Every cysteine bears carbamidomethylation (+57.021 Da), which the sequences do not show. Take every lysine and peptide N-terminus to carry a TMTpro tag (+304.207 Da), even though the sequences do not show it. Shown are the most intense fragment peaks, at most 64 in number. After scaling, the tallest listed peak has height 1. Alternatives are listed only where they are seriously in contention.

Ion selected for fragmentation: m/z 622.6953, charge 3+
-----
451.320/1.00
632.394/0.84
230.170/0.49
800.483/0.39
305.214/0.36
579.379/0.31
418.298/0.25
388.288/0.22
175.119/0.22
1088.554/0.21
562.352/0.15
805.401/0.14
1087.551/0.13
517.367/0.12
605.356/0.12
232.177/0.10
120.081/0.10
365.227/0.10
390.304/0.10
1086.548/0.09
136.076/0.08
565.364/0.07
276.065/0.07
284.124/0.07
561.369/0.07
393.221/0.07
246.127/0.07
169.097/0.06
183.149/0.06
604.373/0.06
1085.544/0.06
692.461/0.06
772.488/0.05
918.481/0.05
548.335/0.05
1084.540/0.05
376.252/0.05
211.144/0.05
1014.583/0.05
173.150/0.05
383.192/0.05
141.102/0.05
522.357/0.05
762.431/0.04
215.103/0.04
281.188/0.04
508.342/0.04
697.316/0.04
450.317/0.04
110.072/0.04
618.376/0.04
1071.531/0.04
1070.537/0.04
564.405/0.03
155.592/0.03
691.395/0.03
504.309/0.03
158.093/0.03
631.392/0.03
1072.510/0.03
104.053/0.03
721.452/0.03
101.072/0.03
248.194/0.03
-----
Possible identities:
1. IVDPAVDCIQK (confidence 99%)
Modified residues: only the fixed ones | Elemental formula: C70[13C]14H142N16[15N]4O24S | Precursor mass error: +3.4 ppm | Matched intensity: 54% | Backbone bonds with an ion: 8 of 10 | Order not shown by the fragments: P4-A5, V6-D7
Peak annotations: 451.320 y1, 632.394 b3, 800.483 b5, 305.214 cleaved tag, 579.379 y2, 418.298 b1, 562.352 y2-NH3, 517.367 b2, 390.304 a1, 276.065 int. DC, 284.124 int. DPA, 561.369 y2-H2O, 169.097 int. PA, 692.461 y3, 772.488 a5, 1014.583 b7, 383.192 int. VDPA, 141.102 int. PA-CO, 215.103 int. VD, 101.072 imm. Q

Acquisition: The material is from Arabidopsis thaliana. Recorded for this sample: material: seedlings; medium: MS solid medium. The proteins were cleaved with trypsin. Spectra were acquired by HCD fragmentation; the instrument was Q Exactive HF.